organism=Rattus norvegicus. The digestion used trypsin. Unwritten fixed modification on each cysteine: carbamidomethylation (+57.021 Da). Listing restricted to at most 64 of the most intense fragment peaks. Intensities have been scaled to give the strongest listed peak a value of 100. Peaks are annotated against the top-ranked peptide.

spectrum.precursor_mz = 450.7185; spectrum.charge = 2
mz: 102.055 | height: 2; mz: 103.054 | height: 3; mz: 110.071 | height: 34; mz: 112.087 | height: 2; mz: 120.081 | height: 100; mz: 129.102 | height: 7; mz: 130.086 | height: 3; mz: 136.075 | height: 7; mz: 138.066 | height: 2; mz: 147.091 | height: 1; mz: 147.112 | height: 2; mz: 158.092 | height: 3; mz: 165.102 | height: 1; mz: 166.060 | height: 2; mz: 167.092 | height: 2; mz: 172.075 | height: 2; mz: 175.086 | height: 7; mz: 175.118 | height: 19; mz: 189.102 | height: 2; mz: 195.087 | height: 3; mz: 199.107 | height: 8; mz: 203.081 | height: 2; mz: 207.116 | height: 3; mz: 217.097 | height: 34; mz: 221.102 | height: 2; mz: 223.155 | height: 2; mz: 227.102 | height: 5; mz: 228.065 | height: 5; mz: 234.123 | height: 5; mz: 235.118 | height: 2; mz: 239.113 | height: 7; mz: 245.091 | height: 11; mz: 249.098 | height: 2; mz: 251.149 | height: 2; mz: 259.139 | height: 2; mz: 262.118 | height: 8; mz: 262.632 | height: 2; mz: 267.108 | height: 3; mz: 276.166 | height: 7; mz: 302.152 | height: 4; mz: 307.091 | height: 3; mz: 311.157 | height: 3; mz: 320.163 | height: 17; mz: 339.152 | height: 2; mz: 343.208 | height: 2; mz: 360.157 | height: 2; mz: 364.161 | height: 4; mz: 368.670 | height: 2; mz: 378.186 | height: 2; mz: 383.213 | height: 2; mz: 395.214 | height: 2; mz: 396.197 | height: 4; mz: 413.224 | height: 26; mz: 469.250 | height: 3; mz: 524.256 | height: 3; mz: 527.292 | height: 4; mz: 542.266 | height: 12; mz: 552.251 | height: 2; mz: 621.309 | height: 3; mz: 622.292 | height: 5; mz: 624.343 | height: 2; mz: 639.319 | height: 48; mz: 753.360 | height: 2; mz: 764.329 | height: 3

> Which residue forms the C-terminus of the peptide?
R, that is, arginine.

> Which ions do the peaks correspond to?
ion	m/z
F immonium	120.081
y5	639.319
H immonium	110.071
y3	413.224
y1	175.118
y5^2+	320.163
y4	542.266
b2-17	245.091
int. PE-28	199.107
b2	262.118
y2	276.166
int. HT	239.113
a2	234.123
y5-17	622.292
int. PE	227.102
y3-17	396.197
int. PEH	364.161
y4-18	524.256
y1-17	158.092
y5-18^2+	311.157
int. EH	267.108
y5-18	621.309
R-17 immonium	112.087
int. HT-18	221.102
y6	753.360
y4-18^2+	262.632
E immonium	102.055
int. EH-18	249.098
y3-18	395.214
y2-17	259.139
y6-17^2+	368.670

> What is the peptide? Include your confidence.
FNPEHTR
Confidence: 0.99

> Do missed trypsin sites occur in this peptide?
There are none.

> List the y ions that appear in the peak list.
y1, y2, y3, y4, y5 and y6.

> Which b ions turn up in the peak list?
b2.